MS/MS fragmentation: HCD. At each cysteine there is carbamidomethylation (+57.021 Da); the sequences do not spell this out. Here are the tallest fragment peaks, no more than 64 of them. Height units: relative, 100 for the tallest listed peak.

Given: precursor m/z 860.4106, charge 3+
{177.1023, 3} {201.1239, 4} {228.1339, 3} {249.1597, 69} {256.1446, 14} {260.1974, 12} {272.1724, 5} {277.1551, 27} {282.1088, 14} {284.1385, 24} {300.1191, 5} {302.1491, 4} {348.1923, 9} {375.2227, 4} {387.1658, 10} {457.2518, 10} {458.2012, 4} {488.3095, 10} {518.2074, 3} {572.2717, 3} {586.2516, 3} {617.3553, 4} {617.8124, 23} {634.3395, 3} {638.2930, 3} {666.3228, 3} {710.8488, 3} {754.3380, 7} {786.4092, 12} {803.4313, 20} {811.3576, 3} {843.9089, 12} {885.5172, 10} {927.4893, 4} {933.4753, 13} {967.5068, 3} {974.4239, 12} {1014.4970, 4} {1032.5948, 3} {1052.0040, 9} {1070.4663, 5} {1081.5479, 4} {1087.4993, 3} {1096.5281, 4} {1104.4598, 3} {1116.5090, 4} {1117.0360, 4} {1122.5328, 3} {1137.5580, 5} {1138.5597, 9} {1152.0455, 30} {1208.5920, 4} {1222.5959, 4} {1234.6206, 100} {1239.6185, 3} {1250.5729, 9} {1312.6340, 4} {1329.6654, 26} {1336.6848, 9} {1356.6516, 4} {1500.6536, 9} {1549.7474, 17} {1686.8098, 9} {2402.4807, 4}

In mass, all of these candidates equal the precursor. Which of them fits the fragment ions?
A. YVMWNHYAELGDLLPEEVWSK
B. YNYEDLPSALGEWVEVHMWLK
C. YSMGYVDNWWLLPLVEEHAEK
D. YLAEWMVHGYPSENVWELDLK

D

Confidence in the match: 99%
Assignments: y2+ (260.1974); y3+ (375.2227); y4+ (488.3095); y5+ (617.3553); y6+ (803.4313); y11+ (1329.6654); y13+ (1549.7474); y14+ (1686.8098); y14++ (843.9089); y17++ (1052.0040); y18++ (1116.5090); y19++ (1152.0455); y20++ (1208.5920); b2+ (277.1551); b3+ (348.1923); b9+ (1087.4993); b10+ (1250.5729); y6-NH3+ (786.4092); y11-NH3+ (1312.6340); a2+ (249.1597); int(AEW) (387.1658); int(AEWM) (518.2074)